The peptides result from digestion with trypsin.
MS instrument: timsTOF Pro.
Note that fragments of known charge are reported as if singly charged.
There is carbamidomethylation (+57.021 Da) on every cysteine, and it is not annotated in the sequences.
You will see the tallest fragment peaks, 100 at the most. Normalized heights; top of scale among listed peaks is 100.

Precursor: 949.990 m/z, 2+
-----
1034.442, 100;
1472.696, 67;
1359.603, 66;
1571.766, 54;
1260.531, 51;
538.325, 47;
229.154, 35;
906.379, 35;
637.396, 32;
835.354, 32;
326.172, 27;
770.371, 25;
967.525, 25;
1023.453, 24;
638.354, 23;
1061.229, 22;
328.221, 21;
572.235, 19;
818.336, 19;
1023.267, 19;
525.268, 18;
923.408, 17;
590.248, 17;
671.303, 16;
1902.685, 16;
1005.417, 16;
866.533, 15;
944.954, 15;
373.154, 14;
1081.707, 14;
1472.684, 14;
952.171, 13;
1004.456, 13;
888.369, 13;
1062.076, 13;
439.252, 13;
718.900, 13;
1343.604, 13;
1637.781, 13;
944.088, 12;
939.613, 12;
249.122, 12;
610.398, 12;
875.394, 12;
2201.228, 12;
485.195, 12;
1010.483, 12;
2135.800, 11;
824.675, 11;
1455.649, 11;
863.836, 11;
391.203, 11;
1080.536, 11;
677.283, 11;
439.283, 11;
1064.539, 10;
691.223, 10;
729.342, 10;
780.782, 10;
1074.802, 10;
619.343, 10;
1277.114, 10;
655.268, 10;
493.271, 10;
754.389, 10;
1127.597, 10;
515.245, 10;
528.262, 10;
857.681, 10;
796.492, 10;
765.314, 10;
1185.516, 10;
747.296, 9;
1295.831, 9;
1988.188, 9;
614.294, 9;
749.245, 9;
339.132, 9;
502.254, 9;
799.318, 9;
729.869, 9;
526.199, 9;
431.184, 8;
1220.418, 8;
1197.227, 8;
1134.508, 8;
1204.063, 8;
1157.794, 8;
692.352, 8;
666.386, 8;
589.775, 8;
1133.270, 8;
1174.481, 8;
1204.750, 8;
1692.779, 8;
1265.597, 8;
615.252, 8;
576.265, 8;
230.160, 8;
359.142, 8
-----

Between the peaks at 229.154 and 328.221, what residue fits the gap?
The spacing of 99.067 matches valine (V), whose residue mass is 99.068.

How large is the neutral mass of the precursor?
With 1.00728 as the proton mass, (m/z − 1.00728) × 2 = 1897.965 Da.

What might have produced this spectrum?
SQDATSSSAAQPEVIVVPL (99%)

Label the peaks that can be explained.
229.154 is y2 | 326.172 is int. PEV | 328.221 is y3 | 439.252 is int. PEVI | 485.195 is b5-H2O | 538.325 is int. PEVIV | 572.235 is b6-H2O | 590.248 is b6 | 637.396 is int. PEVIVV | 677.283 is b7 | 835.354 is b9 | 888.369 is b10-H2O | 906.379 is b10 | 1034.442 is b11 | 1260.531 is b13 | 1359.603 is b14 | 1455.649 is b15-NH3 | 1472.684 is b15 | 1571.766 is b16